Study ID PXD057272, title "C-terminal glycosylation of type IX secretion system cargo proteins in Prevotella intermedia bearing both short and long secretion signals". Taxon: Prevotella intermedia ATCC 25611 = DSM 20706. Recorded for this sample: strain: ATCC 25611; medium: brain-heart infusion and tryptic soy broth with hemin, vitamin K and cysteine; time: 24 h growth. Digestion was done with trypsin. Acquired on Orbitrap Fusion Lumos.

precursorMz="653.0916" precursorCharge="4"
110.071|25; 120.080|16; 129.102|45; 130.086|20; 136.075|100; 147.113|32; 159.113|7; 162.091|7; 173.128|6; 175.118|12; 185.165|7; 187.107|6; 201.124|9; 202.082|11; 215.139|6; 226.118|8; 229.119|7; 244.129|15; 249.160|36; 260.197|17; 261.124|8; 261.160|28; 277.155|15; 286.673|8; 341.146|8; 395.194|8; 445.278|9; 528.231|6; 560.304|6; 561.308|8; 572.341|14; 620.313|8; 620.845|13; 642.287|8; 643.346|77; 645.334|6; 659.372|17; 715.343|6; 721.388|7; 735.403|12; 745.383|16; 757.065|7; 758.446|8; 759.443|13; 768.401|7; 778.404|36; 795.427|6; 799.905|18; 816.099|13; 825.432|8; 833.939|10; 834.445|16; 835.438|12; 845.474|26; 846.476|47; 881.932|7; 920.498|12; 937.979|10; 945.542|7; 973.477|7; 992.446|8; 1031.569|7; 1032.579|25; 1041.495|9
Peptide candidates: {"YLVEEHFKRPVIM[+15.9949]TDYPSQIK": "high, 90%"}
Mods: oxidation on M13
Chemical formula: C120H185N29O34S
Precursor mass error: +0.5 ppm
Bonds covered: 7 of 20
Protein: Asparagine--tRNA ligase (asnS, A0A2M8TUD0)
Protein positions: 425-445
Species: Prevotella intermedia
Precursor neutral mass: 2608.337 Da
Order taken from the database: E4-D15, P17-Q19
Assignments:
110.071|25 [imm. H]; 120.080|16 [imm. F]; 129.102|45 [y1-H2O]; 130.086|20 [y1-NH3]; 136.075|100 [imm. Y]; 147.113|32 [y1]; 159.113|7 [?]; 162.091|7 [?]; 173.128|6 [?]; 175.118|12 [?]; 185.165|7 [?]; 187.107|6 [?]; 201.124|9 [int. VE-CO]; 202.082|11 [?]; 215.139|6 [?]; 226.118|8 [?]; 229.119|7 [int. VE]; 244.129|15 [?]; 249.160|36 [a2]; 260.197|17 [y2]; 261.124|8 [int. YP]; 261.160|28 [?]; 277.155|15 [b2]; 286.673|8 [y5^2]; 341.146|8 [?]; 395.194|8 [?]; 445.278|9 [?]; 528.231|6 [?]; 560.304|6 [?]; 561.308|8 [?]; 572.341|14 [y5]; 620.313|8 [?]; 620.845|13 [?]; 642.287|8 [?]; 643.346|77 [?]; 645.334|6 [?]; 659.372|17 [?]; 715.343|6 [?]; 721.388|7 [?]; 735.403|12 [y6]; 745.383|16 [y18^3]; 757.065|7 [?]; 758.446|8 [?]; 759.443|13 [?]; 768.401|7 [?]; 778.404|36 [y19^3]; 795.427|6 [?]; 799.905|18 [?]; 816.099|13 [y20^3]; 825.432|8 [?]; 833.939|10 [?]; 834.445|16 [?]; 835.438|12 [?]; 845.474|26 [?]; 846.476|47 [?]; 881.932|7 [?]; 920.498|12 [?]; 937.979|10 [b15^2]; 945.542|7 [?]; 973.477|7 [?]; 992.446|8 [?]; 1031.569|7 [?]; 1032.579|25 [?]; 1041.495|9 [?]